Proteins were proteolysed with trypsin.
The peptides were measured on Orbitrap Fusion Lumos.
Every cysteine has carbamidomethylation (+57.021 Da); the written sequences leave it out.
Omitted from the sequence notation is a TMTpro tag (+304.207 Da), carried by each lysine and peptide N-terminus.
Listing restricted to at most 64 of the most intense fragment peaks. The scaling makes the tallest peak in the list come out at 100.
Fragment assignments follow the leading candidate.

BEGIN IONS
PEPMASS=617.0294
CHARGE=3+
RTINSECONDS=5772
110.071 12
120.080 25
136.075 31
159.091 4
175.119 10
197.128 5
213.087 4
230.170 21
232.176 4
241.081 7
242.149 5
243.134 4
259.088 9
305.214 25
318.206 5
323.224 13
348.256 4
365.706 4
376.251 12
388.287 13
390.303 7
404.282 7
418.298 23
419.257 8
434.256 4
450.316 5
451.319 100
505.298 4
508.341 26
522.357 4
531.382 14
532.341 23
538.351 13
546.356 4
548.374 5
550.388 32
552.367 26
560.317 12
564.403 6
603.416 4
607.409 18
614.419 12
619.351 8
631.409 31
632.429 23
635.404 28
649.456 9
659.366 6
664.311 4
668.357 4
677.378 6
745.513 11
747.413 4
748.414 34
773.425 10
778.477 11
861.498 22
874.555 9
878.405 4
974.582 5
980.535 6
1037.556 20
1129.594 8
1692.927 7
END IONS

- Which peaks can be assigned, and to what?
  451.32	y1
550.39	y2
649.46	y3
659.37	y9^2
419.26	b1
532.34	b2
631.41	b3
778.48	b4
980.54	b6
1037.56	b7
632.43	y3-NH3
603.42	a3
120.08	imm F
136.08	imm Y
305.21	whole tag

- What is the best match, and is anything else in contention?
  {"NLVFSDGYVVK": "99%"}

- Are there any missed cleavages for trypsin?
  The peptide contains none.